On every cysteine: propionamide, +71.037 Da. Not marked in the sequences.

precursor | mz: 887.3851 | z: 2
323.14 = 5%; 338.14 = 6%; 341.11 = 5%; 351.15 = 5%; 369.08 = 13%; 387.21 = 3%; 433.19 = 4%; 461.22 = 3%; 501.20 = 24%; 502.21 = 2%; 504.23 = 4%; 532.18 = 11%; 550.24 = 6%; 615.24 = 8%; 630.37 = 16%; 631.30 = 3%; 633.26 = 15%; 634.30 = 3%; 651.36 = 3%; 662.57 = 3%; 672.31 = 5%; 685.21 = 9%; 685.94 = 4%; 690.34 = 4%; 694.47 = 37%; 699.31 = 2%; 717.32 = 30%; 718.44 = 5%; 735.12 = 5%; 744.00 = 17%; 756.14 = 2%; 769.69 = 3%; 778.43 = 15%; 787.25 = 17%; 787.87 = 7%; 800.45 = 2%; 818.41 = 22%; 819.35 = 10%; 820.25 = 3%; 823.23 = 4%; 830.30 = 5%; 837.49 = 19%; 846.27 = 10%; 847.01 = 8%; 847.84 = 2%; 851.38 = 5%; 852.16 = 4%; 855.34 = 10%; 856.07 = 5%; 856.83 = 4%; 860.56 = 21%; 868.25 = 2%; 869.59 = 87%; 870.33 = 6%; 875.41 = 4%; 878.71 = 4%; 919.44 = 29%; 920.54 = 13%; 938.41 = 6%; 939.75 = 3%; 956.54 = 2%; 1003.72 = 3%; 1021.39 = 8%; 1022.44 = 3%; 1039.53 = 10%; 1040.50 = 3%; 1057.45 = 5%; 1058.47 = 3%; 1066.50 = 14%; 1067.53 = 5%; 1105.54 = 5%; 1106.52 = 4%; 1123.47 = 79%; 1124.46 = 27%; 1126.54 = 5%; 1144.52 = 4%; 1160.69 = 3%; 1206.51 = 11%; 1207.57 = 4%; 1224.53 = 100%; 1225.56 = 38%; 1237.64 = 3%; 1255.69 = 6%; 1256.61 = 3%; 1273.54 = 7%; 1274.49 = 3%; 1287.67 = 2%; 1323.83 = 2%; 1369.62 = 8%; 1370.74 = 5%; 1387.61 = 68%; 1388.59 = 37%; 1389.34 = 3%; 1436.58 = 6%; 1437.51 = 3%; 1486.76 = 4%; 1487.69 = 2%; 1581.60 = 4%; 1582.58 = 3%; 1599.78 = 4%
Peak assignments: 338.14 y2, 369.08 b4-H2O, 387.21 b4, 501.20 y3, 502.21 y3 isotope, 532.18 b5-H2O, 550.24 b5, 630.37 y4, 631.30 y4 isotope, 633.26 b6-H2O, 651.36 b6, 690.34 b7-H2O, 694.47 y11^2, 699.31 y5-H2O, 717.32 y5, 718.44 y5 isotope, 744.00 y12^2, 778.43 y13-H2O^2, 787.25 y13^2, 800.45 y6-H2O, 818.41 y6, 819.35 y6 isotope, 837.49 b8-H2O, 855.34 b8, 919.44 y7, 920.54 y7 isotope, 938.41 b9-H2O, 956.54 b9, 1039.53 b10-H2O, 1040.50 b10-H2O isotope, 1057.45 b10, 1058.47 b10 isotope, 1066.50 y8, 1067.53 y8 isotope, 1105.54 y9-H2O, 1123.47 y9, 1124.46 y9 isotope, 1126.54 b11-H2O, 1144.52 b11, 1206.51 y10-H2O, 1224.53 y10, 1225.56 y10 isotope, 1273.54 b12, 1274.49 b12 isotope, 1369.62 y11-H2O, 1370.74 y11-H2O isotope, 1387.61 y11, 1388.59 y11 isotope, 1436.58 b13, 1437.51 b13 isotope, 1486.76 y12, 1487.69 y12 isotope, 1581.60 b14-H2O, 1582.58 b14-H2O isotope, 1599.78 b14
Proposed sequence: EASVYTGM[Oxidation]TTSEYYR (almost certain)
Calculated monoisotopic mass: 1772.7563 Da
Intensity explained: 73%
Backbone bonds with an ion: 13 of 14
Measured neutral mass: 1772.756 Da
Residues whose order the peaks leave open: E1-A2

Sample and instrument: Experimental condition: run type: fraction series; organism: Methanosaeta and Candidatus Velamenicoccus archaeovorus (enrichment culture); material: cells; medium: methanogenic medium with limonene as carbon source; fraction: gel slice 02. The peptides come from proteins digested with trypsin. MS/MS on LTQ Orbitrap Velos, fragmentation by CID. Fragment masses are of low resolution, good to about 0.5 m/z.